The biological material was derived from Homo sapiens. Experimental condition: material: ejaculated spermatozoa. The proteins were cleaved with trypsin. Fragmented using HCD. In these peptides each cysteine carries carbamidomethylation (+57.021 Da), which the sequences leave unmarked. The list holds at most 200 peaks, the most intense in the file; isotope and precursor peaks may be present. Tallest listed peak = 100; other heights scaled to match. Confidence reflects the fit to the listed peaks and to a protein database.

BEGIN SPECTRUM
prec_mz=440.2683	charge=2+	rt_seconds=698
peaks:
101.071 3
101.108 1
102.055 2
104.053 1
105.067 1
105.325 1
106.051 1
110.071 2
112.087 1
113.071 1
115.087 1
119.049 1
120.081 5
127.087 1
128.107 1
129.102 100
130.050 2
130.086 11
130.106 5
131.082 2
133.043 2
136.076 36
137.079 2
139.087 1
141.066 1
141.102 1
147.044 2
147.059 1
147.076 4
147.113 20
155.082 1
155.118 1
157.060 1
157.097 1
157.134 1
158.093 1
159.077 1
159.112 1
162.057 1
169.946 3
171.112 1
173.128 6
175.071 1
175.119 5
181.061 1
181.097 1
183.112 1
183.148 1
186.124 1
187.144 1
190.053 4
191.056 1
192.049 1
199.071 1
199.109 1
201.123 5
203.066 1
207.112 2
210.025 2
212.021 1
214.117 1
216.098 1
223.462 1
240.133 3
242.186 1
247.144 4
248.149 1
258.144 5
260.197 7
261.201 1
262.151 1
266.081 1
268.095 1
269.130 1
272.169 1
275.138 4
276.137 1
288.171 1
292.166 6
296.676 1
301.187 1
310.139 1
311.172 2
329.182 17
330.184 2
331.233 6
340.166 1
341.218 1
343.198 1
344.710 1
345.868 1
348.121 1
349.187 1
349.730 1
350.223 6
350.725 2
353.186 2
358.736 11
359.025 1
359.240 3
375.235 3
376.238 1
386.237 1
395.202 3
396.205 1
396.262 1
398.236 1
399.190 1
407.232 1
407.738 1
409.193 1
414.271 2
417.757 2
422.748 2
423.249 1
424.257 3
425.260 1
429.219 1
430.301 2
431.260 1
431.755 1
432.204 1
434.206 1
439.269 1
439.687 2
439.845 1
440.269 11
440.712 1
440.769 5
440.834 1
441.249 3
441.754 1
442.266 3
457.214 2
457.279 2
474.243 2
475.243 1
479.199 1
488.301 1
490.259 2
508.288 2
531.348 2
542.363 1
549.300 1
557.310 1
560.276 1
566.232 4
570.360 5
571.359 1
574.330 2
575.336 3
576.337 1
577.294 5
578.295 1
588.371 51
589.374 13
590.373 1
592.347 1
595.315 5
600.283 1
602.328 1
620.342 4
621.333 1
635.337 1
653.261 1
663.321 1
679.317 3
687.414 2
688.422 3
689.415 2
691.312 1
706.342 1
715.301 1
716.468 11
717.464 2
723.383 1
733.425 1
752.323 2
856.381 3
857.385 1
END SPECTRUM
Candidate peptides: {"YKGTVAIK": "near certain"}
Modified residues: none | Monoisotopic mass: 878.5226 Da | Explained intensity: 69% | Cleavages seen: 7 of 7 | Protein match: Testis-specific serine/threonine-protein kinase 6 (TSSK6, Q9BXA6) | Observed mass: 878.522 Da | Residues the ladder does not order: none
Ion assignments: 147.113 = y1, 260.197 = y2, 331.233 = y3, 430.301 = y4, 531.348 = y5, 588.371 = y6, 716.468 = y7, 358.736 = y7(2+), 292.166 = b2, 349.187 = b3, 549.300 = b5, 620.342 = b6, 733.425 = b7, 129.102 = y1-H2O, 130.086 = y1-NH3, 242.186 = y2-H2O, 570.360 = y6-H2O, 349.730 = y7-H2O(2+), 350.223 = y7-NH3(2+), 275.138 = b2-NH3, 602.328 = b6-H2O, 592.347 = a6, 431.260 = parent-H2O(2+), 431.755 = parent-NH3(2+), 440.269 = parent(2+), 131.082 = GT-CO internal, 141.066 = GT-H2O internal, 159.077 = GT internal, 171.112 = VA internal, 173.128 = TV-CO internal, 183.112 = TV-H2O internal, 186.124 = KG internal, 201.123 = TV internal, 240.133 = GTV-H2O internal, 258.144 = GTV internal, 329.182 = GTVA internal, 386.237 = KGTV internal, 101.108 = imm(K), 136.076 = imm(Y), 130.106 = y1-H2O isotope, 137.079 = imm(Y) isotope, 261.201 = y2 isotope, 330.184 = GTVA internal isotope, 350.725 = y7-NH3(2+) isotope, 359.240 = y7(2+) isotope, 440.769 = parent(2+) isotope, 571.359 = y6-H2O isotope, 589.374 = y6 isotope, 590.373 = y6 2nd isotope, 717.464 = y7 isotope